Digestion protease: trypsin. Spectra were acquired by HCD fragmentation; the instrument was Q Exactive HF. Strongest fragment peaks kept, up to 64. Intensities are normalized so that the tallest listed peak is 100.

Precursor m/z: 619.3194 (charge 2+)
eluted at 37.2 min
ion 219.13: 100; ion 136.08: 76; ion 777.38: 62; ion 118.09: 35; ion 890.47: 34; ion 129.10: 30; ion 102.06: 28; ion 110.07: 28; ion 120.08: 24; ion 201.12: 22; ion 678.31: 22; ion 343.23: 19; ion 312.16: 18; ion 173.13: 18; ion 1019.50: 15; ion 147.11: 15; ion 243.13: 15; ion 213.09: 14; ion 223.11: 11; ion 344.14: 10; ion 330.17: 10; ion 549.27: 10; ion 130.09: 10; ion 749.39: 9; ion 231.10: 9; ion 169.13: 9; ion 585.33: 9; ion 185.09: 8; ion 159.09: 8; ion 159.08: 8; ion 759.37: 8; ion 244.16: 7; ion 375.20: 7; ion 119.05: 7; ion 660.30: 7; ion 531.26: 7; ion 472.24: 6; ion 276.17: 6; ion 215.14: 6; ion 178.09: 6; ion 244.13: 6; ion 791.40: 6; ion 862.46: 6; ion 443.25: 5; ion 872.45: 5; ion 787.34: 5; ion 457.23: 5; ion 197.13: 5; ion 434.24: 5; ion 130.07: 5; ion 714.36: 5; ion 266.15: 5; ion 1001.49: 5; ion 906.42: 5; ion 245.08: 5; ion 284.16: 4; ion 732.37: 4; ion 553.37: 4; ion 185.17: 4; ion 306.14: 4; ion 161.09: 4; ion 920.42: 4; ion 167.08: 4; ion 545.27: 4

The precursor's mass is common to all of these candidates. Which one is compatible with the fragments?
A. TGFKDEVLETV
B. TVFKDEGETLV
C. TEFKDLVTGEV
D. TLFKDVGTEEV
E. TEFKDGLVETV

A.

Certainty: 99%
What each peak is:
ion	m/z
Imm-E	102.06
y(1)	118.09
Imm-F	120.08
b(2)	159.08
y(2)-H2O	201.12
int ET-H2O	213.09
int LE-CO	215.14
y(2)	219.13
int ET	231.10
int LE	243.13
int KD	244.13
int DE	245.08
int FK	276.17
b(3)	306.14
y(3)-H2O	330.17
int DEV	344.14
b(4)	434.24
y(4)-H2O	443.25
int DEVL	457.23
int KDEV	472.24
b(5)-H2O	531.26
b(5)	549.27
b(6)-H2O	660.30
b(6)	678.31
a(7)	749.39
b(7)-H2O	759.37
b(7)	777.38
b(8)-H2O	872.45
b(8)	890.47
b(9)-H2O	1001.49
b(9)	1019.50